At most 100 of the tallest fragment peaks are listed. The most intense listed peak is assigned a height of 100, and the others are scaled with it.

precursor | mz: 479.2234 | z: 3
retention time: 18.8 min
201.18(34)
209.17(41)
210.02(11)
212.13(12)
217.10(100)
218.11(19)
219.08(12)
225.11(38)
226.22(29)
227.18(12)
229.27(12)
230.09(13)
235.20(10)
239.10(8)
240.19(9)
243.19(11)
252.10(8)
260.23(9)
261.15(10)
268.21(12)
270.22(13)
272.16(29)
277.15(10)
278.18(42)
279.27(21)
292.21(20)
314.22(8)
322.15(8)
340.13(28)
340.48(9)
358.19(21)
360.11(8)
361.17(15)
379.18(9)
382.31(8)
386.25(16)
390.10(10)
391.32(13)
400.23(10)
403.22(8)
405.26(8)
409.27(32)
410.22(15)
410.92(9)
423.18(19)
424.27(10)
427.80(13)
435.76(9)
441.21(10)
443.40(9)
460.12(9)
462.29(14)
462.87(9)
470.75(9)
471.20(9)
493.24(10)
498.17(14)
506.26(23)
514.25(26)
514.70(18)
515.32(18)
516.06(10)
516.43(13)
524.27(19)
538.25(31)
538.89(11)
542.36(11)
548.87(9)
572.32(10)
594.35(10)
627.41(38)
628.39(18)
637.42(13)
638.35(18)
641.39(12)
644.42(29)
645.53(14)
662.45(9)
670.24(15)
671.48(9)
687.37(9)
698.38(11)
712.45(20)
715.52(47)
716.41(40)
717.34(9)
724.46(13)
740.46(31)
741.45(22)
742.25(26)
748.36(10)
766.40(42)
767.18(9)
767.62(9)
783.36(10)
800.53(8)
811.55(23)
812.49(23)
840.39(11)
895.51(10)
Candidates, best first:
* HSDTTKEVEMMK | 99%
Mass error: +0.0 ppm | Taxon: Homo sapiens | Order not fixed by the main ion series: H1-S2, T5-K6, M11-K12
Peak labels:
278.18  y2
409.27  y3
538.25  y4
766.40  y6
548.87  y9^2
225.11  b2
340.13  b3
441.21  b4
670.24  b6
400.23  b7^2
322.15  b3-H2O
423.18  b4-H2O
524.27  b5-H2O
514.25  b9^2 or a5

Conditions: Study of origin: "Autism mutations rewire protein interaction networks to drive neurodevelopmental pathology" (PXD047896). The sample was taken from Homo sapiens. Sample conditions: method: Orbitrap Fusion Lumos, label-free. Proteins were cut into peptides with trypsin. Fragmentation was carried out by HCD. Fragment masses are of low resolution, good to about 0.5 m/z.